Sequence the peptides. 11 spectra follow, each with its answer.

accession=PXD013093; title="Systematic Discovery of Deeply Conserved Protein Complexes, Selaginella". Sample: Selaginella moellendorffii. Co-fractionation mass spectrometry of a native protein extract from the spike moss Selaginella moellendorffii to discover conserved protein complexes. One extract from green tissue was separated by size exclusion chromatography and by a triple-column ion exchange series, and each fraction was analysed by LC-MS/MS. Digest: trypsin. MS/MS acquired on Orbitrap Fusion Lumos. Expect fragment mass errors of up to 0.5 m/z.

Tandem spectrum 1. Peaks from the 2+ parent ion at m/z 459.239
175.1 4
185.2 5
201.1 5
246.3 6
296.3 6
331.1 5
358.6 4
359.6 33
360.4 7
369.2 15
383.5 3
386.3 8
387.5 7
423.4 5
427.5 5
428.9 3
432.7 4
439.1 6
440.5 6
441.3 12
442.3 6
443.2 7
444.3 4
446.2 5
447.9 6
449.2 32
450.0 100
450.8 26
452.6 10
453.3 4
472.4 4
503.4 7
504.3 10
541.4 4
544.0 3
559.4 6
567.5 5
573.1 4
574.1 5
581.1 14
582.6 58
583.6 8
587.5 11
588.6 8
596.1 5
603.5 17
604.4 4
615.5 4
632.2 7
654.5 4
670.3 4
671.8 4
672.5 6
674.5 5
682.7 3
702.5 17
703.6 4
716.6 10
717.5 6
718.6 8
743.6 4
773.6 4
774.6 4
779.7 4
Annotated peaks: y1+ +R = 175.1, y2+ +A = 246.3, y3+ +L = 359.6, y4+ +L = 472.4, y5+ +D = 587.5, y6+ +D = 702.5, y7+ +A = 773.6, b4+ = 331.1, b5+ +D = 446.2, b6+ +L = 559.4, b7+ +L = 672.5, b8+ +A = 743.6, b6-H2O+ = 541.4, b7-H2O+ = 654.5, precursor-H2O++ = 450.0, y3+ 13C = 360.4, y6+ 13C = 703.6
Shortlist:
* SGADDLLAR (0.99)
Molecular formula: C37H64N12O15; Calculated mass: 916.4614 Da; Intensity explained: 36%; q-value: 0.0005; Order not fixed by the main ion series: S1-G2

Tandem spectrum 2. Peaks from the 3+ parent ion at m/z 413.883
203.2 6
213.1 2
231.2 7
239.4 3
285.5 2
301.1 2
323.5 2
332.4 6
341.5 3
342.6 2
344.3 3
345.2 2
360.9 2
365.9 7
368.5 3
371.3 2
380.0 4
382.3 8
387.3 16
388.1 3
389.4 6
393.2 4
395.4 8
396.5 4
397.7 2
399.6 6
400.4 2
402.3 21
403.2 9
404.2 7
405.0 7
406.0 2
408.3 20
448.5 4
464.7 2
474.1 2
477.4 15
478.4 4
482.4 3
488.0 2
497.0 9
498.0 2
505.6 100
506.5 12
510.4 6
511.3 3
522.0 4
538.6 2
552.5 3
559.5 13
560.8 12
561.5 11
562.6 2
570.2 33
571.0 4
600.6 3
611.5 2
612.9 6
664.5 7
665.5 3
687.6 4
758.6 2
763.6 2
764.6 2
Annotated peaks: y3+ +LEK = 389.4, y5+ +GL = 559.5, y6+ +Q = 687.6, y6++ = 344.3, y7++ +A = 380.0, y8++ +H = 448.5, y9++ +N = 505.6, y10++ +E = 570.2, b2+ +TE = 231.2, b4+ +NH = 482.4, a2+ = 203.2, precursor-H2O+++ = 408.3
Shortlist:
* TENHAQGLLEK (0.99)
Molecular formula: C52H86N16O19; Calculated mass: 1238.6255 Da; Intensity explained: 44%; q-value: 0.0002; Order not fixed by the main ion series: G7-L8, L9-K11

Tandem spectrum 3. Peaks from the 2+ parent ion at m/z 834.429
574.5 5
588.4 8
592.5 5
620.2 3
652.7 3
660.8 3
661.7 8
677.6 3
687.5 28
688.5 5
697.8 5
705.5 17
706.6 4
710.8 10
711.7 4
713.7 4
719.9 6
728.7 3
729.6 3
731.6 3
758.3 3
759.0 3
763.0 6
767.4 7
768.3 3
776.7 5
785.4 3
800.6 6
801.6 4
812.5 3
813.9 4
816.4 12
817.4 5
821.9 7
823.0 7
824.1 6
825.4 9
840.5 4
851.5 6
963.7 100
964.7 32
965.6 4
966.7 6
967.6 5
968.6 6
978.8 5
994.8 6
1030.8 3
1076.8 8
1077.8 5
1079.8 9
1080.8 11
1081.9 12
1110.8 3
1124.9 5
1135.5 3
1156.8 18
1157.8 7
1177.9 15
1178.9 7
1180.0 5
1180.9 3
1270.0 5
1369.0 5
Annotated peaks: y9+ = 963.7, y10+ +I = 1076.8, y11+ +T = 1177.9, b5+ = 592.5, b6+ +I = 705.5, b5-H2O+ = 574.5, b6-H2O+ = 687.5, b9-H2O+ = 1030.8, a6+ = 677.6, precursor-H2O++ = 825.4, b6+ 13C = 706.6, y9+ 13C = 964.7, y10+ 13C = 1077.8, y11+ 13C = 1178.9
Shortlist:
* YLDVTIPVFMGADAR (0.90)
Molecular formula: C76H118N18O22S; Calculated mass: 1666.8389 Da; Intensity explained: 47%; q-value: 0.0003; Order not fixed by the main ion series: Y1-V4, P7-R15

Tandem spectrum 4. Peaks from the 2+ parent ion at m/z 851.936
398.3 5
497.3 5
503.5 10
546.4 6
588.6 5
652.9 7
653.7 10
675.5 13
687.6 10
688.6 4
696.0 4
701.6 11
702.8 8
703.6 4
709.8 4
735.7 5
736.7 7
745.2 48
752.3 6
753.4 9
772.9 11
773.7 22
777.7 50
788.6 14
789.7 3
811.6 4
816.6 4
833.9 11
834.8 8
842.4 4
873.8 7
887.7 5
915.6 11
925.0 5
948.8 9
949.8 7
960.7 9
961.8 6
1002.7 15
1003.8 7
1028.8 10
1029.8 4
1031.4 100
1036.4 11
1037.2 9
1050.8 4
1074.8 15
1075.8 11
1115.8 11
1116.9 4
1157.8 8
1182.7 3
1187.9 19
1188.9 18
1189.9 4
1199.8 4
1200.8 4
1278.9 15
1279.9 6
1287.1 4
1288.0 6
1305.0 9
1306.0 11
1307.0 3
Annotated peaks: y4+ = 546.4, y5+ +E = 675.5, y6+ +I = 788.6, y8+ +DV = 1002.7, y9+ +L = 1115.8, y10+ +Y = 1278.9, y12++ +PI = 745.2, b5+ = 588.6, b6+ +L = 701.6, b7+ +D = 816.6, b8+ +V = 915.6, b9+ +I = 1028.8, b10+ +E = 1157.8, y11-H2O++ = 687.6, y6+ 13C = 789.7, y8+ 13C = 1003.8, b9+ 13C = 1029.8, y9+ 13C = 1116.9, y10+ 13C = 1279.9
Shortlist:
* VDPIYLDVIEQENR (0.99)
Molecular formula: C75H119N19O26; Calculated mass: 1701.8574 Da; Intensity explained: 30%; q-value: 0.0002; Order not fixed by the main ion series: V1-D2, P3-I4, Q11-R14

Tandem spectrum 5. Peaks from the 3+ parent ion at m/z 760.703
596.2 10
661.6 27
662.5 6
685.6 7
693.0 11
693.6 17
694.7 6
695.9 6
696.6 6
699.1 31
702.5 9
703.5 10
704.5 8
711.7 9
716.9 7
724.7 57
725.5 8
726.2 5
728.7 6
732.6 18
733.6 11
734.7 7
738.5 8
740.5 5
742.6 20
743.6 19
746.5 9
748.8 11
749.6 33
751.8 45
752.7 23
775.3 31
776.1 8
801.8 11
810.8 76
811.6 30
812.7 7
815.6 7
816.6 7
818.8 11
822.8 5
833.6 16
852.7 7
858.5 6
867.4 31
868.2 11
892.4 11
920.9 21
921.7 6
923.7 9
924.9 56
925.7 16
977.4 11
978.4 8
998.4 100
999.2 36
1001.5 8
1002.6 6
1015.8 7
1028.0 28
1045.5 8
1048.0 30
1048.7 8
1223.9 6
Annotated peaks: y7+ = 751.8, y8+ +T = 852.7, y9+ +Y = 1015.8, y13++ = 724.7, y14++ +T = 775.3, y15++ +A = 810.8, y16++ +L = 867.4, y17++ +D = 924.9, y18++ +F = 998.4, y19++ +V = 1048.0, y19+++ = 699.1, b6+ = 661.6, b7+ +A = 732.6, b8+ +T = 833.6, y15-H2O++ = 801.8, b8-H2O+ = 815.6, b6+ 13C = 662.5, y7+ 13C = 752.7
Shortlist:
* GEVFDLATGDFLYTPAGDVHR (0.99)
Molecular formula: C103H150N26O33; Calculated mass: 2279.0859 Da; Intensity explained: 53%; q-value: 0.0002; From protein: Cupin type-2 domain-containing protein (SELMODRAFT_234225, D8SJ15); Species: Selaginella moellendorffii; Order not fixed by the main ion series: G1-E2, G9-L12, P15-R21

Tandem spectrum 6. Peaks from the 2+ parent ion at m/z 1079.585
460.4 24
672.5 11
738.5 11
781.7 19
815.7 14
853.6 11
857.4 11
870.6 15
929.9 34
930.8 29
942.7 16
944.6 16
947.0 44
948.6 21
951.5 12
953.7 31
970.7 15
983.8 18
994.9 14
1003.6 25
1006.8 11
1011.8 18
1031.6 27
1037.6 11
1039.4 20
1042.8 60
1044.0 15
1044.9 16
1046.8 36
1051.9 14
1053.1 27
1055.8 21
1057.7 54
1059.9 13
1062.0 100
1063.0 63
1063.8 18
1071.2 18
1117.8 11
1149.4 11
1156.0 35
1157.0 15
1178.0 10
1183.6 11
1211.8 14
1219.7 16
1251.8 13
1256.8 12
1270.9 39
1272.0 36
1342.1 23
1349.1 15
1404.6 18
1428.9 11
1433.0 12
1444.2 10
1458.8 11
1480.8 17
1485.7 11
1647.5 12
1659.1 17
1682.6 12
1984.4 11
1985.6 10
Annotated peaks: y4+ = 460.4, y7+ +ELL = 815.7, y8+ +N = 929.9, y9+ +L = 1042.8, y10+ +I = 1156.0, y11+ +D = 1270.9, y12+ +A = 1342.1, y15+ +TDT = 1659.1, y17++ +LE = 951.5, b10+ = 1003.6, b19+ = 1984.4, b9-H2O+ = 870.6, b12-H2O+ = 1211.8, y9+ 13C = 1044.0, y10+ 13C = 1157.0, y11+ 13C = 1272.0, b19+ 13C = 1985.6
Shortlist:
* TVGLETDTADILNELLLATR (0.99)
Molecular formula: C93H160N24O34; Calculated mass: 2157.1529 Da; Intensity explained: 30%; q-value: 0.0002; Order not fixed by the main ion series: T1-G3, L4-E5, T6-T8, E14-L16, L17-T19

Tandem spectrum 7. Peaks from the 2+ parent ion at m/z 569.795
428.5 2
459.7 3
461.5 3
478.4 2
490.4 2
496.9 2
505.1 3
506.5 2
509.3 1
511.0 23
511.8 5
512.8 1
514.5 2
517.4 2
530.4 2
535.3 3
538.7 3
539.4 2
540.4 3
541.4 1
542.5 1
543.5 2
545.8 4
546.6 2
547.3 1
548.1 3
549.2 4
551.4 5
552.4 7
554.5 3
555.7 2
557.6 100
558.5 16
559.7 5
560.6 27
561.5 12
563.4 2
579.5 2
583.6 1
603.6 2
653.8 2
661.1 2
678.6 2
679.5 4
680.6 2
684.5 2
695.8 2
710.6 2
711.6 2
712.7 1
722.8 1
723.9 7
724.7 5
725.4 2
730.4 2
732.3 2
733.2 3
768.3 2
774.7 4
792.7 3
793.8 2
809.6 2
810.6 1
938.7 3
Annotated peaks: y4+ = 478.4, y5+ +T = 579.5, y6+ +V = 678.6, y8+ +EM = 938.7, b5+ = 560.6, y7-NH3+ = 792.7, b5+ 13C = 561.5
Shortlist:
* VTEMVTPSFK (0.95)
Molecular formula: C51H83N11O16S; Calculated mass: 1137.5740 Da; Intensity explained: 16%; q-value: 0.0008; From protein: Eukaryotic translation initiation factor 3 subunit M (SELMODRAFT_416377, D8RZ34); Species: Selaginella moellendorffii; Order not fixed by the main ion series: V1-T2, E3-M4, P7-K10

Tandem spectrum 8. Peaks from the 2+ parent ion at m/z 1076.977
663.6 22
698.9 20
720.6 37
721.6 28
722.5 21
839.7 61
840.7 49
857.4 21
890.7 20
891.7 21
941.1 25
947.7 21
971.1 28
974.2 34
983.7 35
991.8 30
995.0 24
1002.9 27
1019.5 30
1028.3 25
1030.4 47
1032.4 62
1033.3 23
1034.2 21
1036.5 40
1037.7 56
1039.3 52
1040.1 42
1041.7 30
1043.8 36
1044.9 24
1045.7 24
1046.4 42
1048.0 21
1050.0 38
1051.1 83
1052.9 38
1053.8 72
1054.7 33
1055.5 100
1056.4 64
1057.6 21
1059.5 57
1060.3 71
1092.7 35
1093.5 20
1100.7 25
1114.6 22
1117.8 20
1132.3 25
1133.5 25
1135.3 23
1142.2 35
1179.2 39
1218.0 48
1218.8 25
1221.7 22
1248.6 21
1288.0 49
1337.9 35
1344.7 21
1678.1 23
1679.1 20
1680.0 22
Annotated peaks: y6+ = 663.6, y7+ +G = 720.6, y11+ = 1092.7, y12+ +E = 1221.7, y16++ = 839.7, y18++ +TD = 947.7, y11+ 13C = 1093.5
Shortlist:
* STATDPEDDETTGLGSNSTVR (0.90)
Molecular formula: C84H137N25O41; Calculated mass: 2151.9404 Da; Intensity explained: 10%; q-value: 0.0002; From protein: Uncharacterized protein (SELMODRAFT_406475, D8R2H1); Species: Selaginella moellendorffii; Order not fixed by the main ion series: S1-A3, T4-D5, P6-D9, T11-L14, S16-R21

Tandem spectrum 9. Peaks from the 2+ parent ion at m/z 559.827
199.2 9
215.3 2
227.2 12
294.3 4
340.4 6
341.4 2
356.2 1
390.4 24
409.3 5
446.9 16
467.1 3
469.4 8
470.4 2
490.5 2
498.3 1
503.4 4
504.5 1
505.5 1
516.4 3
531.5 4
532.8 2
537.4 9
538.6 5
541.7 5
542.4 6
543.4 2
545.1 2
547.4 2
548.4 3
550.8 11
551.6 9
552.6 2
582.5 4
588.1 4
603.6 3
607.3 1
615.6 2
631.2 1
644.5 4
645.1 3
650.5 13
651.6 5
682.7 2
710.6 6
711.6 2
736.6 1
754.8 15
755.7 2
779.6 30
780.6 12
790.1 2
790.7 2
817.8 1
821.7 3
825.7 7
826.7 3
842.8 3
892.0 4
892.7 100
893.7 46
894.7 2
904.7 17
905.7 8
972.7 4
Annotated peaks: y2+ +FK = 294.3, y3+ +D = 409.3, y4+ +Q = 537.4, y5+ +I = 650.5, y6+ +E = 779.6, y6++ = 390.4, y7+ +L = 892.7, y7++ = 446.9, y8++ +I = 503.4, b2+ +LI = 227.2, b3+ +L = 340.4, b4+ +E = 469.4, b5+ +I = 582.5, b6+ +Q = 710.6, b7+ +D = 825.7, b8+ +F = 972.7, a2+ = 199.2, precursor-H2O++ = 550.8, b4+ 13C = 470.4, y5+ 13C = 651.6, b6+ 13C = 711.6, y6+ 13C = 780.6, b7+ 13C = 826.7, y7+ 13C = 893.7
Shortlist:
* LILEIQDFK (0.99)
Molecular formula: C53H87N11O15; Calculated mass: 1117.6383 Da; Intensity explained: 71%; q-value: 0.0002; Order not fixed by the main ion series: none

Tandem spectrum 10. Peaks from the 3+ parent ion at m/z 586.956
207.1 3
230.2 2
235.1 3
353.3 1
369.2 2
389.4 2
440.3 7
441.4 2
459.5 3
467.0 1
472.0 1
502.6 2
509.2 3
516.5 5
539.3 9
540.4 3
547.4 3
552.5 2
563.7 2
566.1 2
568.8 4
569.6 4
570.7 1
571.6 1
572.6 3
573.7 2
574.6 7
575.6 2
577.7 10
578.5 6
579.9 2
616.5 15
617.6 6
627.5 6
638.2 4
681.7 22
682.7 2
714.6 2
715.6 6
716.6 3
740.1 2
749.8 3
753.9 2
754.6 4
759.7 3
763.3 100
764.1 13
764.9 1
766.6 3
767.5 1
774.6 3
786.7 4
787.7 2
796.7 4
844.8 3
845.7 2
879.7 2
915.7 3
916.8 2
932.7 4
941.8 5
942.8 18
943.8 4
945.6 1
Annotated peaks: y8++ = 459.5, y12++ = 681.7, y13++ +Y = 763.3, b2+ +AY = 235.1, a2+ = 207.1
Shortlist:
* AYYSIEDVKENATQK (0.98)
Molecular formula: C77H119N19O28; Calculated mass: 1757.8472 Da; Intensity explained: 37%; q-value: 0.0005; From protein: MPN domain-containing protein (SELMODRAFT_174670, D8RVI1); Species: Selaginella moellendorffii; Order not fixed by the main ion series: A1-Y2, S4-D7, V8-K15

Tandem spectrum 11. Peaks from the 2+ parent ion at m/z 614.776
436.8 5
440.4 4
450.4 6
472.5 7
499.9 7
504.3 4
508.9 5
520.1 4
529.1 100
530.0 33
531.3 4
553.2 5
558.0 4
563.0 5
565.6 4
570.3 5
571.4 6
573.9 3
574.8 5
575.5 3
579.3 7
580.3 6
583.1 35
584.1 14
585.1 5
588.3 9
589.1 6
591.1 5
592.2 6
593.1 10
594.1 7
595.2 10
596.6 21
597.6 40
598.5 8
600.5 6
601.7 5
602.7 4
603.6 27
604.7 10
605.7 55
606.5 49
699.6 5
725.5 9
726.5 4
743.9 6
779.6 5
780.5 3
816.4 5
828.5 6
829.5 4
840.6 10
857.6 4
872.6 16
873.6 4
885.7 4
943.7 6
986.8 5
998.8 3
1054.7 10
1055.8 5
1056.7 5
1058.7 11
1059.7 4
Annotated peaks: y3+ +FQR = 450.4, y4+ +M[+15.9949] = 597.6, y5+ +Q = 725.5, y6+ +M[+15.9949] = 872.6, y7+ +A = 943.7, y8+ +D = 1058.7, b7+ = 779.6, b9+ +FQ = 1054.7, precursor-H2O++ = 605.7, y4+ 13C = 598.5, y5+ 13C = 726.5, b7+ 13C = 780.5, y6+ 13C = 873.6, b9+ 13C = 1055.8, y8+ 13C = 1059.7
Shortlist:
* AVDAM[+15.9949]QM[+15.9949]FQR (0.99)
Molecular formula: C50H81N15O17S2; Calculated mass: 1227.5376 Da; Intensity explained: 27%; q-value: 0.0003; Order not fixed by the main ion series: A1-V2, F8-Q9